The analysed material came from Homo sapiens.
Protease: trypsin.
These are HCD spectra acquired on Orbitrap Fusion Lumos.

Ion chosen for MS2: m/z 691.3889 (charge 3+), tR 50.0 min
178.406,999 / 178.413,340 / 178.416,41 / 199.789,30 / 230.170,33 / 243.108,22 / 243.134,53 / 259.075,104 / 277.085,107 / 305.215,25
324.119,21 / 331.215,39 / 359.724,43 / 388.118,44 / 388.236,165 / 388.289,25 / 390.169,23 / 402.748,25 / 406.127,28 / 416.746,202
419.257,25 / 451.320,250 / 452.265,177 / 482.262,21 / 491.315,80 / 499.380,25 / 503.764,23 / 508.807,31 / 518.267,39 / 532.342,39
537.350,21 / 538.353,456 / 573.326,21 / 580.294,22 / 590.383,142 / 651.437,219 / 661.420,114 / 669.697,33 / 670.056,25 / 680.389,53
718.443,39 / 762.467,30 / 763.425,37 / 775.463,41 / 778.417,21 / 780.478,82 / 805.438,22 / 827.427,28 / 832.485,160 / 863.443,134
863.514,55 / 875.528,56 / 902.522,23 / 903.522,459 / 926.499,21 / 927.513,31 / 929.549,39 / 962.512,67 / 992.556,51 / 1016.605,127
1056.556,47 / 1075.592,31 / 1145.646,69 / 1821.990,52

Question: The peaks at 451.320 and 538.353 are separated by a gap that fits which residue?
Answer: The gap amounts to 87.033; the matching residue is serine (S) at residue mass 87.032.

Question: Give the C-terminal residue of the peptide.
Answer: K = lysine.

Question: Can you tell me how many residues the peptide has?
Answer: 15 residues in total.

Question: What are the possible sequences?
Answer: [TMTpro]-SVVAGGGAIEM[Oxidation]ELSK[TMTpro]
Estimated confidence: secure, 99%

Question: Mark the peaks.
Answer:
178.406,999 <unknown> / 178.413,340 <unknown> / 178.416,41 <unknown> / 199.789,30 <unknown> / 230.170,33 <unknown> / 243.108,22 <internal AGGG> / 243.134,53 <unknown> / 259.075,104 <unknown> / 277.085,107 <unknown> / 305.215,25 <intact tag>
324.119,21 <unknown> / 331.215,39 <unknown> / 359.724,43 <unknown> / 388.118,44 <internal EM[Oxidation]E-H2O> / 388.236,165 <unknown> / 388.289,25 <unknown> / 390.169,23 <internal IEM[Oxidation]> / 402.748,25 <unknown> / 406.127,28 <internal EM[Oxidation]E> / 416.746,202 <unknown>
419.257,25 <unknown> / 451.320,250 <y1> / 452.265,177 <unknown> / 482.262,21 <unknown> / 491.315,80 <b2> / 499.380,25 <unknown> / 503.764,23 <unknown> / 508.807,31 <unknown> / 518.267,39 <unknown> / 532.342,39 <unknown>
537.350,21 <unknown> / 538.353,456 <y2> / 573.326,21 <unknown> / 580.294,22 <unknown> / 590.383,142 <b3> / 651.437,219 <y3> / 661.420,114 <b4> / 669.697,33 <unknown> / 670.056,25 <parent-CH4SO^3> / 680.389,53 <unknown>
718.443,39 <b5> / 762.467,30 <y4-H2O> / 763.425,37 <unknown> / 775.463,41 <b6> / 778.417,21 <unknown> / 780.478,82 <y4> / 805.438,22 <unknown> / 827.427,28 <unknown> / 832.485,160 <b7> / 863.443,134 <unknown>
863.514,55 <y5-CH4SO> / 875.528,56 <a8> / 902.522,23 <unknown> / 903.522,459 <b8> / 926.499,21 <unknown> / 927.513,31 <y5> / 929.549,39 <unknown> / 962.512,67 <unknown> / 992.556,51 <y6-CH4SO> / 1016.605,127 <b9>
1056.556,47 <y6> / 1075.592,31 <unknown> / 1145.646,69 <b10> / 1821.990,52 <unknown>

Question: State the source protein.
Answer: T-complex protein 1 subunit eta (CCT7, Q99832), residues 404 to 418.

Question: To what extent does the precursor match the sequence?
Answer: Theoretical m/z = 691.3900, thus error = -1.5 ppm.

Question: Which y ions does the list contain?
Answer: y1, y2, y3, y4, y5 and y6.